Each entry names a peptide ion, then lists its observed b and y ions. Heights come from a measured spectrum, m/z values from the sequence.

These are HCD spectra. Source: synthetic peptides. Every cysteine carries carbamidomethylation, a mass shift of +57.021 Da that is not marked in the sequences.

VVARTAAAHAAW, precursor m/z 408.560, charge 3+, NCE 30
(199.144, 32)(b2)  (205.097, 83)(y1)  (264.169, 1)(b5²⁺)  (276.134, 41)(y2)  (347.171, 7)(y3)  (439.254, 51)(b9²⁺)
(474.772, 18)(b10²⁺)  (477.749, 2)(y9²⁺)  (484.230, 13)(y4)  (510.291, 3)(b11²⁺)  (513.267, 100)(y10²⁺)  (527.330, 3)(b5)
(555.267, 3)(y5)  (562.802, 80)(y11²⁺)  (598.367, 3)(b6)  (626.305, 3)(y6)  (669.404, 6)(b7)  (697.342, 2)(y7)
(740.441, 53)(b8)  (798.389, 2)(y8)

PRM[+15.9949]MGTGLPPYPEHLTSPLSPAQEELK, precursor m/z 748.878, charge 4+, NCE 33
(147.113, 11)(y1)  (254.161, 2)(b2)  (260.197, 6)(y2)  (374.167, 7)(b7²⁺)  (389.239, 3)(y3)  (407.719, 15)(y7²⁺)
(430.710, 2)(b8²⁺)  (451.235, 3)(y8²⁺)  (479.236, 4)(b9²⁺)  (518.282, 5)(y4)  (556.303, 6)(y10²⁺)  (609.294, 2)(b11²⁺)
(646.341, 6)(y5)  (650.343, 1)(y12²⁺)  (690.306, 2)(b6)  (711.700, 2)(y19³⁺)  (717.378, 9)(y6)  (722.342, 7)(b13²⁺)
(747.328, 27)(b7)  (749.395, 100)(y20³⁺)  (759.378, 2)(b21³⁺)  (775.415, 2)(y14²⁺)  (814.430, 37)(y7)  (860.412, 43)(b8)
(888.462, 7)(y16²⁺)  (897.937, 2)(b16²⁺)  (901.463, 21)(y8)  (969.994, 2)(y17²⁺)  (1014.547, 6)(y9)  (1018.520, 6)(y18²⁺)
(1067.047, 16)(y19²⁺)  (1111.599, 12)(y10)  (1198.631, 7)(y11)  (1299.679, 5)(y12)  (1412.763, 2)(y13)

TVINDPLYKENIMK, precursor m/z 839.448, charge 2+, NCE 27
(147.113, 19)(y1)  (201.123, 73)(b2)  (278.153, 28)(y2)  (314.207, 15)(b3)  (391.237, 5)(y3)  (428.250, 5)(b4)
(505.280, 7)(y4)  (543.277, 24)(b5)  (568.313, 32)(y9²⁺)  (625.826, 10)(y10²⁺)  (634.323, 9)(y5)  (644.333, 5)(b11²⁺)
(682.848, 32)(y11²⁺)  (700.875, 5)(b12²⁺)  (739.390, 100)(y12²⁺)  (762.418, 15)(y6)  (788.924, 10)(y13²⁺)  (916.477, 6)(b8)
(925.481, 14)(y7)  (1038.565, 5)(y8)  (1135.618, 90)(y9)  (1250.645, 25)(y10)  (1287.658, 10)(b11)  (1364.688, 44)(y11)
(1400.742, 13)(b12)  (1477.772, 22)(y12)